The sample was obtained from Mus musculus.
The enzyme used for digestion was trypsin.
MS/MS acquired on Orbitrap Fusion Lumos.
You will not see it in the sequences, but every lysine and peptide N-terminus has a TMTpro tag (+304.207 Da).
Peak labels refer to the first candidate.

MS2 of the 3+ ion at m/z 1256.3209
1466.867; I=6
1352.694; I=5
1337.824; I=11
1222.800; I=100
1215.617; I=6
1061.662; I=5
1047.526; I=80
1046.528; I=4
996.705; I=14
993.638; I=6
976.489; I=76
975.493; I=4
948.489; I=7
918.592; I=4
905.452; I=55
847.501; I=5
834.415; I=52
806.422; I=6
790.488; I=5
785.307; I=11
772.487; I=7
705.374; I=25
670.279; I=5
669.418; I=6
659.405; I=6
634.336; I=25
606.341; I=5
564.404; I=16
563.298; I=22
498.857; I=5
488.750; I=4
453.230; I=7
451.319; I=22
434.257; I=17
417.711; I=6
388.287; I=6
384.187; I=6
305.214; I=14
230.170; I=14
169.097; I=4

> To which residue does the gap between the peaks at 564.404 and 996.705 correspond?
A residue mass of 432.302, that of lysine (K) with a TMTpro tag, matches the observed gap of 432.301.

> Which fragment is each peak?
451.32 → y1
564.40 → y2
996.71 → y3
498.86 → y3^2+
1222.80 → y5
1337.82 → y6
669.42 → y6^2+
1466.87 → y7
790.49 → y8^2+
847.50 → y9^2+
434.26 → b1
563.30 → b2
634.34 → b3
705.37 → b4
834.42 → b5
905.45 → b6
976.49 → b7
1047.53 → b8
1215.62 → b10
606.34 → a3
806.42 → a5
948.49 → a7
169.10 → internal AP
384.19 → internal PASQ
659.41 → internal PEK
772.49 → internal PEKL
305.21 → intact tag

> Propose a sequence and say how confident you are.
EEAAEAAAPASQNGDDLENLEDPEKLK [very high]

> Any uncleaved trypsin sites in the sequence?
1 missed: after K25.

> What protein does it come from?
C->U-editing enzyme APOBEC-2 (Apobec2, Q9WV35), residues 5 to 31.

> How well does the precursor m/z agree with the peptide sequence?
Theory gives m/z 1256.3195; the error is then +1.1 ppm.